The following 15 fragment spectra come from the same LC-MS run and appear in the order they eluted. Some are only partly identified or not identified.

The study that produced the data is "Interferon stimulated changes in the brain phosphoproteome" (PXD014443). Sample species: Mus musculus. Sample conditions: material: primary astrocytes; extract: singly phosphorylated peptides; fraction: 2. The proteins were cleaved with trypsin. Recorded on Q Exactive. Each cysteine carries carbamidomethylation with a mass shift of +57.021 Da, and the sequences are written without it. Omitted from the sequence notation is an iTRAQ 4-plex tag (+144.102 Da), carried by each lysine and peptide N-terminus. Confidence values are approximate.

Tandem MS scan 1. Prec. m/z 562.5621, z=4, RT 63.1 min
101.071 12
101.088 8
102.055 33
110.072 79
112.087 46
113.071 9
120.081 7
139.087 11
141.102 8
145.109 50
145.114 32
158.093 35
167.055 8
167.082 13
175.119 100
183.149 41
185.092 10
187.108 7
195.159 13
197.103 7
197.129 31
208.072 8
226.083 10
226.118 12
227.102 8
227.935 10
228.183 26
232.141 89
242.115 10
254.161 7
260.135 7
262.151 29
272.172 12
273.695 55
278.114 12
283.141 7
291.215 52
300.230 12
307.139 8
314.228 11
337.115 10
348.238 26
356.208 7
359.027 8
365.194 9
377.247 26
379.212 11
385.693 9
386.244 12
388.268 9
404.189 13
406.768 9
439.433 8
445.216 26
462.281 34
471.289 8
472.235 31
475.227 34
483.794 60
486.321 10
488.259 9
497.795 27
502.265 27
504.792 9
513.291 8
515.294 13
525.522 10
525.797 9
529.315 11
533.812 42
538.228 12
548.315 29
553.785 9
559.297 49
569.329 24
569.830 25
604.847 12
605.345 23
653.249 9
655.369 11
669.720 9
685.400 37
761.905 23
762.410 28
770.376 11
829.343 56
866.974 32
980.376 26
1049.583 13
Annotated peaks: 175.119: y_1 +R; 685.400: y_6; 533.812: y_9++ +PQR; 356.208: y_9+++; 569.329: y_10++ +A; 604.847: y_11++ +A; 655.369: y_12++ +T; 314.228: b_3++ +KPL; 158.093: y_1-NH3; 1049.583: y_9-NH3; 761.905: y_15-H3PO4++; 866.974: y_17-H3PO4++; 377.247: b_5-H3PO4++; 471.289: b_7-H3PO4++; 101.071: Imm-Q; 112.087: Imm-R-NH3; 145.109: cleaved tag; 569.830: y_10++ iso1; 762.410: y_15-H3PO4++ iso1
Best candidate: KPLGS(ph)STAAPQRPIATQR - 90% or KPLGSS(ph)TAAPQRPIATQR - 10%
Precursor error: +2.4 ppm
Intensity explained: 28%
Backbone bonds with an ion: 7 of 17
Order taken from the database: K1-L3, G4-S6, P10-R12, P13-Q17

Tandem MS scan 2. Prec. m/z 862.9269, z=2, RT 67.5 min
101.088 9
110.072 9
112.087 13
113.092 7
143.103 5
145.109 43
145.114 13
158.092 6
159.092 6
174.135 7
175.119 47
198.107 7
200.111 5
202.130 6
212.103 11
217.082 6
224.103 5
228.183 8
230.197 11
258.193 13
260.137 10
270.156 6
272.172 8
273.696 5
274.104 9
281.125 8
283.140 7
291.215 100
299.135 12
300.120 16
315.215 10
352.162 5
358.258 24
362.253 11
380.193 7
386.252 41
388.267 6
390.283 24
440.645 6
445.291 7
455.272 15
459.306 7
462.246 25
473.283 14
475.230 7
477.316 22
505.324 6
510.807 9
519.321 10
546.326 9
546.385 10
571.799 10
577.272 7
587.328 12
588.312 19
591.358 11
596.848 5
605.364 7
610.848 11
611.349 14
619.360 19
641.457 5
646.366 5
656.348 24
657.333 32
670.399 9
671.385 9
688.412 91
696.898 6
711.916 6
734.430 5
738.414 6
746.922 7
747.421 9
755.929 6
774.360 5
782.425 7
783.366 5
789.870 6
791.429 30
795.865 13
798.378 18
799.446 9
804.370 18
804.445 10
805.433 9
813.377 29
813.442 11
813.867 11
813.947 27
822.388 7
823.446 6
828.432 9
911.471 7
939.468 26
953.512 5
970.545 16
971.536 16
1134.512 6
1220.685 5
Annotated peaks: 291.215: y_1 +K; 258.193: b_1 +I; 386.252: b_2 +Q; 473.283: b_3 +S; 823.446: b_6 +VNH; 804.445: y_6-H3PO4; 455.272: b_3-H2O; 230.197: a_1; 358.258: a_2; 445.291: a_3; 813.947: p-H3PO4++; 110.072: Imm-H; 145.109: cleaved tag
Best candidate: IQSVNHMEGLT(ph)K - 35% or none of these - 65%

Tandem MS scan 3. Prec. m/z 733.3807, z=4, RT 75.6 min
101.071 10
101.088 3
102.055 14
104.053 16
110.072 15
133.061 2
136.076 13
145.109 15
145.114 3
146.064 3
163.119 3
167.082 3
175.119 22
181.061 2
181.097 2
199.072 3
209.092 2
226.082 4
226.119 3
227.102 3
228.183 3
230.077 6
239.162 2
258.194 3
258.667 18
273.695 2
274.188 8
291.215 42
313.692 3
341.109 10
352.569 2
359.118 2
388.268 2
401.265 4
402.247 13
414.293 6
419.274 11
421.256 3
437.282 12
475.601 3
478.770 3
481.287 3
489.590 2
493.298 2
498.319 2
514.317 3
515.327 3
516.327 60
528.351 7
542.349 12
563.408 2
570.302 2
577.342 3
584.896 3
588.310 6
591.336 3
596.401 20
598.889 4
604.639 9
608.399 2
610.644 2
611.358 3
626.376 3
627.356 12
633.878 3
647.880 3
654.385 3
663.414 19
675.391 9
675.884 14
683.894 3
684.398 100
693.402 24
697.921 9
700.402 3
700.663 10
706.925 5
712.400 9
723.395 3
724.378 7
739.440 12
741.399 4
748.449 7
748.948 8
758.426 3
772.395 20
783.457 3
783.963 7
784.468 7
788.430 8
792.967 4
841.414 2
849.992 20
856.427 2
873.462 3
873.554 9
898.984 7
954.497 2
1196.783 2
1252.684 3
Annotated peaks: -
Best candidate: not identified

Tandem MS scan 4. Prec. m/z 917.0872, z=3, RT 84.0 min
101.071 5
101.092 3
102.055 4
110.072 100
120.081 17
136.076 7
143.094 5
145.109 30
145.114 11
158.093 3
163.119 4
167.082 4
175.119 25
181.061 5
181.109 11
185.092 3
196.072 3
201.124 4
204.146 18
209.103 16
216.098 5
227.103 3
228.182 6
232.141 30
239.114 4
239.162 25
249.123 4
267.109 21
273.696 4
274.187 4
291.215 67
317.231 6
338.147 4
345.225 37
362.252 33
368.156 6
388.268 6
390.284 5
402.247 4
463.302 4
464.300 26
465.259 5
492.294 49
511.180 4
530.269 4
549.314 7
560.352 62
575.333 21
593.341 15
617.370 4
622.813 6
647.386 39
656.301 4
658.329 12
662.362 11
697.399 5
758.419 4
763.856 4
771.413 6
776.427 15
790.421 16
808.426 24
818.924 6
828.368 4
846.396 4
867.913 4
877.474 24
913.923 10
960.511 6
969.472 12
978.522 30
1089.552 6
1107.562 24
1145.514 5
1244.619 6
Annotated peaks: -
Best candidate: not identified

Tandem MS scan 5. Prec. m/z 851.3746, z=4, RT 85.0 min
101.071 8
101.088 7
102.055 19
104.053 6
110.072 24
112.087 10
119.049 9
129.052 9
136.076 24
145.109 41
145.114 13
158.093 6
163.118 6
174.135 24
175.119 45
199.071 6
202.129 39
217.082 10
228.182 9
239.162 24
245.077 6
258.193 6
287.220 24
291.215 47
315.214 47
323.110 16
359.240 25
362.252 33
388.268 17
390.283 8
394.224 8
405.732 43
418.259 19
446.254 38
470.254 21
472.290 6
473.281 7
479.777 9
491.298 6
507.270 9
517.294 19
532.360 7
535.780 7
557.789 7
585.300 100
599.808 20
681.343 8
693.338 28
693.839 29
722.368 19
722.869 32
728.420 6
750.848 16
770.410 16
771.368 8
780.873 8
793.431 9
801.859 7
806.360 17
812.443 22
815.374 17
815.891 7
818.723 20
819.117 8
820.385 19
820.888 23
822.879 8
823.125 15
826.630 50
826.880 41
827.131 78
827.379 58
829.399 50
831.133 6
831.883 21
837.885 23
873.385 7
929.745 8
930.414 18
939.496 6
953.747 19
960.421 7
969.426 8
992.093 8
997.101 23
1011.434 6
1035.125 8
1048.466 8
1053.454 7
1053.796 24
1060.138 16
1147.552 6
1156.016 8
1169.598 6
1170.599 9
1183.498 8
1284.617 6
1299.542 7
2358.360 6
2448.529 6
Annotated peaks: -
Best candidate: unidentified

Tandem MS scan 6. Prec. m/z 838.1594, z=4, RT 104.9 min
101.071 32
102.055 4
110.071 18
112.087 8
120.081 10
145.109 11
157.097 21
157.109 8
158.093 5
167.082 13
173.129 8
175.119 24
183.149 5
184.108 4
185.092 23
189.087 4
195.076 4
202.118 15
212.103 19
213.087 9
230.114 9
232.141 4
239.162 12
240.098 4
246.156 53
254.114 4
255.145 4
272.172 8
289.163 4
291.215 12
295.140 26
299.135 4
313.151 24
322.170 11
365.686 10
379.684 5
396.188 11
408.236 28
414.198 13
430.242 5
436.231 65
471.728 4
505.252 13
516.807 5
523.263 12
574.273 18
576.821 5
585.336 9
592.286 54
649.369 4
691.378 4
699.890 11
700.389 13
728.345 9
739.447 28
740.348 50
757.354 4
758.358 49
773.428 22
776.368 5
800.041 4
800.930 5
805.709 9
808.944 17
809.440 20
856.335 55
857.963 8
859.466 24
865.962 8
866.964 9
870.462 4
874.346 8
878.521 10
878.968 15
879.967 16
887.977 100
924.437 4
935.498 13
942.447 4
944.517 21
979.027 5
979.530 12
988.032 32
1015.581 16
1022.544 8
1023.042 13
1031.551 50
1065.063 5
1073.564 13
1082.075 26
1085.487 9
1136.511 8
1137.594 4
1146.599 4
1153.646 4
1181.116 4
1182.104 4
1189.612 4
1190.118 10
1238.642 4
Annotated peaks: -
Best candidate: no confident match

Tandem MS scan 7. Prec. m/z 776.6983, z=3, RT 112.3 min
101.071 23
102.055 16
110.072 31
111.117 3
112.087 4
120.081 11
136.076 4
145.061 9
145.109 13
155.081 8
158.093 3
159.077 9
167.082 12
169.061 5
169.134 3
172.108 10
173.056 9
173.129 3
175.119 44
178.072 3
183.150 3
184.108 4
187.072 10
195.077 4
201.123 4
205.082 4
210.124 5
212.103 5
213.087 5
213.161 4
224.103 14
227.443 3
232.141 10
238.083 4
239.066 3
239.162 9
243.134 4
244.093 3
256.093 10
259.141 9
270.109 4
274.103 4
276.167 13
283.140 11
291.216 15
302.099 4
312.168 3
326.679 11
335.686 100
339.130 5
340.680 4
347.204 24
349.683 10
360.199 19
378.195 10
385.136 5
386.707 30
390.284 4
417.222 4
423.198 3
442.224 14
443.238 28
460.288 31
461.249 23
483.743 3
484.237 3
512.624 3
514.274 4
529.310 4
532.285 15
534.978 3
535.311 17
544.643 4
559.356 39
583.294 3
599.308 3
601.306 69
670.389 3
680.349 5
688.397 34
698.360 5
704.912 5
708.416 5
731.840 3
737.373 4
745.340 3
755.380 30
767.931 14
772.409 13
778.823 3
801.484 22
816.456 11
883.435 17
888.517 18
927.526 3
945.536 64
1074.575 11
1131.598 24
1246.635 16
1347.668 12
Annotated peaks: -
Best candidate: no reliable match

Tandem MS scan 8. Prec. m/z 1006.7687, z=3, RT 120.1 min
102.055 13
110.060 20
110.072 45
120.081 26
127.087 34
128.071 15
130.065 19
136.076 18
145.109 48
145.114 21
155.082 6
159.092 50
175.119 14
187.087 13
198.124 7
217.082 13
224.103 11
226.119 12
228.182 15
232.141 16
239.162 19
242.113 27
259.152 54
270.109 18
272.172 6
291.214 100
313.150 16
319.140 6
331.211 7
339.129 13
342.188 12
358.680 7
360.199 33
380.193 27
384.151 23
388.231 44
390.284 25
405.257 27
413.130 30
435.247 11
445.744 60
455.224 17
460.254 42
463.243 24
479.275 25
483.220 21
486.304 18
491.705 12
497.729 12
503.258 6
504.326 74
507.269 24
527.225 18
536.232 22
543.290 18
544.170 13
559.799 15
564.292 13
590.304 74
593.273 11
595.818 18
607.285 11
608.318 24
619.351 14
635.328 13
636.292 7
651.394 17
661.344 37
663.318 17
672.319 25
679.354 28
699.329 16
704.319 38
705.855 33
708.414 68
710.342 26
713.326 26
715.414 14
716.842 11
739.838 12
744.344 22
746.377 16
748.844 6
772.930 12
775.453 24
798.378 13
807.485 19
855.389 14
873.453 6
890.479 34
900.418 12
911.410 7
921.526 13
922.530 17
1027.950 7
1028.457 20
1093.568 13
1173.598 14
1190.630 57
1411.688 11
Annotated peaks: -
Best candidate: no peptide assigned

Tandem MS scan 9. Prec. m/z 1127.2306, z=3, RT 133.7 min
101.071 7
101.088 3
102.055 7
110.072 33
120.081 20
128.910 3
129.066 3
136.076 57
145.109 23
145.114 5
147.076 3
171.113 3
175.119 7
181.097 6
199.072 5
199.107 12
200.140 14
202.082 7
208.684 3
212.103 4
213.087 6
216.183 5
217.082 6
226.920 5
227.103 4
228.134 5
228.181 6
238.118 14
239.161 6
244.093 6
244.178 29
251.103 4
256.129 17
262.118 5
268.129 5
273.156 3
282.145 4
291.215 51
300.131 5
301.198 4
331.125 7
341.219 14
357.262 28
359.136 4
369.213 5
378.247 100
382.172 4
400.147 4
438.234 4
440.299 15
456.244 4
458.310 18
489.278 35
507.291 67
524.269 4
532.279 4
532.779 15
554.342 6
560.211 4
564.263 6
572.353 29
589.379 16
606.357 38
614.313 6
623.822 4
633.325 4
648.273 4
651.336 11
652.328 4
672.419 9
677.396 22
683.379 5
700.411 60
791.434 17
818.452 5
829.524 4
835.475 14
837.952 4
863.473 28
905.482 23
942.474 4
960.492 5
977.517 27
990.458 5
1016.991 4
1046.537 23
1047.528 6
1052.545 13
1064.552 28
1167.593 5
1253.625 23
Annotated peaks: -
Best candidate: unknown

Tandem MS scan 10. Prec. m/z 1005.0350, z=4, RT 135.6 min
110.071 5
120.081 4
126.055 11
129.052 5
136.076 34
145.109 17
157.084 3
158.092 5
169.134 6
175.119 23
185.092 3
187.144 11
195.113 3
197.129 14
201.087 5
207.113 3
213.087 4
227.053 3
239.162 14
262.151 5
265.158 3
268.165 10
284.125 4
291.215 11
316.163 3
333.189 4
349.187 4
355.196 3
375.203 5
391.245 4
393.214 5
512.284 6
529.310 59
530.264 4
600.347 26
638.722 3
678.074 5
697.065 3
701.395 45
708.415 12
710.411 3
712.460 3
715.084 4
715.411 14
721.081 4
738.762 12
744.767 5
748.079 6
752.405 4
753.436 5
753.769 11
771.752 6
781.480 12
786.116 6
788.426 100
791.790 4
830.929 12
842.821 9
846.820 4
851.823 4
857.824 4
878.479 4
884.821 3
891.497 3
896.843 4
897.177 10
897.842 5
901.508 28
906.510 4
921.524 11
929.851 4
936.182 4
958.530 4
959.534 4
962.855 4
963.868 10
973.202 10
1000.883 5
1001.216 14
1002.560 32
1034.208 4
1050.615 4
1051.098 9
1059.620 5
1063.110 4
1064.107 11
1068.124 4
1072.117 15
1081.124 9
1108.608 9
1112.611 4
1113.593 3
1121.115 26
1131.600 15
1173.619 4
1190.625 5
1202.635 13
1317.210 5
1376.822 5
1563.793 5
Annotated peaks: -
Best candidate: unidentified

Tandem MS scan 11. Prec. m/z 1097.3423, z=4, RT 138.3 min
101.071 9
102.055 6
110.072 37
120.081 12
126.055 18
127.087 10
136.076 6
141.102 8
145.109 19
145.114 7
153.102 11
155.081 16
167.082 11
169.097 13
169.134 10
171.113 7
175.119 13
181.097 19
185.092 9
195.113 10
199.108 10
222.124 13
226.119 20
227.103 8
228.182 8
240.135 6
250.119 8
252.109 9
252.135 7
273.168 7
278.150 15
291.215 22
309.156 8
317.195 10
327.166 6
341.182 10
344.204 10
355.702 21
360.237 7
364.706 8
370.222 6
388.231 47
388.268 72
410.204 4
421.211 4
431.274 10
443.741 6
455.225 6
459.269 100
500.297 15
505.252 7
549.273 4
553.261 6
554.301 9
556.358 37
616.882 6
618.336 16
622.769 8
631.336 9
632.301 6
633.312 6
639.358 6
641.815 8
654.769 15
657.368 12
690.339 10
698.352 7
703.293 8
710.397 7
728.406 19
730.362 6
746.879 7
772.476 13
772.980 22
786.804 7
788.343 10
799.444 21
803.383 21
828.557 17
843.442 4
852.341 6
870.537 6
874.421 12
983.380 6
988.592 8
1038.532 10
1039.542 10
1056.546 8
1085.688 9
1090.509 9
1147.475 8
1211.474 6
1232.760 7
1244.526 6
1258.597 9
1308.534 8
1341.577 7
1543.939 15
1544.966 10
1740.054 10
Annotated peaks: -
Best candidate: no confident match

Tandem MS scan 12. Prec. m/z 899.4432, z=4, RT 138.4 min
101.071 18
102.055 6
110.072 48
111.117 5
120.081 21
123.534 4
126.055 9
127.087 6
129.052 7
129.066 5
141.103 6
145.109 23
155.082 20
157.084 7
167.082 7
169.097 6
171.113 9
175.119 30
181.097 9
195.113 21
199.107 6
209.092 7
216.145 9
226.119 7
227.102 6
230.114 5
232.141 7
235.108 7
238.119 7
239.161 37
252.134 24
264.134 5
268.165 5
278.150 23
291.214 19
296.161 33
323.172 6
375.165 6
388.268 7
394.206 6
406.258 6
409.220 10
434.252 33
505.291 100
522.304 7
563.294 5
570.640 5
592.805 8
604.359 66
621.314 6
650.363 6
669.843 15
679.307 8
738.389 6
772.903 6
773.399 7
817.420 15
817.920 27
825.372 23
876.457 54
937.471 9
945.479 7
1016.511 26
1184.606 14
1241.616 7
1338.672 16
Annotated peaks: -
Best candidate: not identified

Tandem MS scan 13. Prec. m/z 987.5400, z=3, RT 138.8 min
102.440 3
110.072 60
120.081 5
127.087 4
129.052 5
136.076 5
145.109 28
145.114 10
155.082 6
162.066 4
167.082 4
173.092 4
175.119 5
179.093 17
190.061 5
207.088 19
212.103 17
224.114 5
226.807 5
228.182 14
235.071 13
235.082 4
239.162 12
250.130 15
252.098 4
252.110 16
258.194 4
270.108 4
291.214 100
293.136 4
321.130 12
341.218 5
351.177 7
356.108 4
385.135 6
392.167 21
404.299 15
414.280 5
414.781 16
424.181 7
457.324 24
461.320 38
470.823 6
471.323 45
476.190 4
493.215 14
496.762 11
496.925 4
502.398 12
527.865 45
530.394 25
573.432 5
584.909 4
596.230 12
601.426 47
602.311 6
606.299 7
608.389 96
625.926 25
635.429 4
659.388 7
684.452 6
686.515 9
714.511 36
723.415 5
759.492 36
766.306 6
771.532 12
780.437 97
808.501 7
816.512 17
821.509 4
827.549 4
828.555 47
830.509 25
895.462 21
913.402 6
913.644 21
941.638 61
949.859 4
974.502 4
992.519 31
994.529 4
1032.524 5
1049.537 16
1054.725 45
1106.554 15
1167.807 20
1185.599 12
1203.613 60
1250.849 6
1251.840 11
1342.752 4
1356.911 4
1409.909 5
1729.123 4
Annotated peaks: -
Best candidate: no reliable match

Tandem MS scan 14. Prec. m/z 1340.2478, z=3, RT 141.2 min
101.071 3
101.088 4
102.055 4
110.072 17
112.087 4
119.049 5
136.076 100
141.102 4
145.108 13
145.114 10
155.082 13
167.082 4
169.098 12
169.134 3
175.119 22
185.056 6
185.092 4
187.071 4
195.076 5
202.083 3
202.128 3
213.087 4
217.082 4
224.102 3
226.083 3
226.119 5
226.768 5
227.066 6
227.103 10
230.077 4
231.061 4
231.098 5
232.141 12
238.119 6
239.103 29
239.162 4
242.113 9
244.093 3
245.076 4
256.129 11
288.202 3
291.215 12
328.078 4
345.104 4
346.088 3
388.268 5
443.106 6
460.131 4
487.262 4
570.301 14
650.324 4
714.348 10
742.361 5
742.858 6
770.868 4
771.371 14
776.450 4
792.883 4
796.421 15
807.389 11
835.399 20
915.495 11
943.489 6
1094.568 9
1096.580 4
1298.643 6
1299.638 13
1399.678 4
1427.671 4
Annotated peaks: -
Best candidate: no reliable match

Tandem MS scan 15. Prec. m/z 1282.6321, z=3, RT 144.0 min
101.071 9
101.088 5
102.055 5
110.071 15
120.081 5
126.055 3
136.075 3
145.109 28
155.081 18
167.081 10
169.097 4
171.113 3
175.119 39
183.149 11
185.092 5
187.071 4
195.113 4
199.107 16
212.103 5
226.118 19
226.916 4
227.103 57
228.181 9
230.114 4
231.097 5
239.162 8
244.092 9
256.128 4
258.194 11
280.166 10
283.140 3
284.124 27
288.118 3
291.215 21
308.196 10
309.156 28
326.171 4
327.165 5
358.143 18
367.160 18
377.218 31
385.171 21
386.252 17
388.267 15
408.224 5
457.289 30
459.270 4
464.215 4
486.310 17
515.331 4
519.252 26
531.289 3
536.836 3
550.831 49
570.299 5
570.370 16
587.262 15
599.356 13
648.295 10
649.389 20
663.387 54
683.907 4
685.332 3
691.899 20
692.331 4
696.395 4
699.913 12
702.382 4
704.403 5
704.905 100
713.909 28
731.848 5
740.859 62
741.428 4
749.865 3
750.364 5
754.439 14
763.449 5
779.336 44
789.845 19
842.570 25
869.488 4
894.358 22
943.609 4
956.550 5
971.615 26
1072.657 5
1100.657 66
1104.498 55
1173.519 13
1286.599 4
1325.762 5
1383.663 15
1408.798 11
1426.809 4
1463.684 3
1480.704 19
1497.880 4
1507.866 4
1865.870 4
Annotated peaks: -
Best candidate: no confident match